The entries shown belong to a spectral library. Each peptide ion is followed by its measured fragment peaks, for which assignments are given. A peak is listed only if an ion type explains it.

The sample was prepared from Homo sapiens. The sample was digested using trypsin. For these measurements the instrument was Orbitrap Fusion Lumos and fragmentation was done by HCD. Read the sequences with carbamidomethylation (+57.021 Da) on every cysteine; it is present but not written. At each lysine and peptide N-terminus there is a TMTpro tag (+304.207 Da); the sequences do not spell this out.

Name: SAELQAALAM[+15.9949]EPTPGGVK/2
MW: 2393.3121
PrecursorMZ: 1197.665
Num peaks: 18
392.2469 19 b1
451.3200 58 y1
592.3277 35 b3
607.4120 13 y3
705.4109 24 b4
761.4844 100 y5
833.4682 40 b5
904.5054 34 b6
959.5840 68 y7
975.5452 38 b7
1070.6136 16 b8-H2O
1088.6279 55 b8
1159.6669 25 b9
1242.6980 21 y10-CH4SO
1306.6997 17 b10
1371.7432 20 b11-CH4SO
1435.7457 15 b11
1436.7444 22 b11 isotope
P(correct): 0.99